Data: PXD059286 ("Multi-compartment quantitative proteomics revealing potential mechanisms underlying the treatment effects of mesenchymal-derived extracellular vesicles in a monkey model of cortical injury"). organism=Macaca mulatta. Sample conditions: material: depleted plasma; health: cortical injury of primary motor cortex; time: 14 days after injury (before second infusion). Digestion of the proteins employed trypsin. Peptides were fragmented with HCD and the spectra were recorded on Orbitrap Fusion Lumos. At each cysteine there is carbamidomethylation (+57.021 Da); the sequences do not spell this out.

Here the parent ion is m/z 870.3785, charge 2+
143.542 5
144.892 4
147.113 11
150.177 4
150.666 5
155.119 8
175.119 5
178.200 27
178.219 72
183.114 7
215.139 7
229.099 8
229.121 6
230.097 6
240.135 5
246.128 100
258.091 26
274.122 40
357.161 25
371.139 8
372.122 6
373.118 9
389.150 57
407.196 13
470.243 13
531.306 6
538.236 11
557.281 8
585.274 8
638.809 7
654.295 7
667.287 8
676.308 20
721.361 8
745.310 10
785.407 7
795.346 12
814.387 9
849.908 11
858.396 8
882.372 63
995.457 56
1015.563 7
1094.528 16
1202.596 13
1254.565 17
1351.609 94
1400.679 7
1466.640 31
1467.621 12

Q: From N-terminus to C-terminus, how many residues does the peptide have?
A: 14 residues in total.

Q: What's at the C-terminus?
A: K, that is, lysine.

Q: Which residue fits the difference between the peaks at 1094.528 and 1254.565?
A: The spacing comes out at 160.037. That corresponds to cysteine (C) with carbamidomethylation, residue mass 160.031.

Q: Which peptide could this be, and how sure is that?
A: CLDPCVISQEMMEK - 0.99

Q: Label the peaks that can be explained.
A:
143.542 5 unassigned
144.892 4 unassigned
147.113 11 y(1)
150.177 4 unassigned
150.666 5 unassigned
155.119 8 unassigned
175.119 5 unassigned
178.200 27 unassigned
178.219 72 unassigned
183.114 7 unassigned
215.139 7 unassigned
229.099 8 unassigned
229.121 6 internal LD
230.097 6 internal PC-CO
240.135 5 unassigned
246.128 100 a(2)
258.091 26 internal PC
274.122 40 b(2)
357.161 25 internal PCV
371.139 8 b(3)-H2O
372.122 6 unassigned
373.118 9 internal DPC
389.150 57 b(3)
407.196 13 y(3)
470.243 13 internal PCVI
531.306 6 unassigned
538.236 11 y(4)
557.281 8 internal PCVIS
585.274 8 unassigned
638.809 7 unassigned
654.295 7 unassigned
667.287 8 y(5)
676.308 20 y(11)++
721.361 8 unassigned
745.310 10 b(6)
785.407 7 unassigned
795.346 12 y(6)
814.387 9 unassigned
849.908 11 unassigned
858.396 8 b(7)
882.372 63 y(7)
995.457 56 y(8)
1015.563 7 unassigned
1094.528 16 y(9)
1202.596 13 unassigned
1254.565 17 y(10)
1351.609 94 y(11)
1400.679 7 unassigned
1466.640 31 y(12)
1467.621 12 unassigned

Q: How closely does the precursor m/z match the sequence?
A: m/z calculated: 870.3772. Resulting error: +1.5 ppm.

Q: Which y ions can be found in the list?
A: y1, y3, y4, y5, y6, y7, y8, y9, y10, y11 and y12.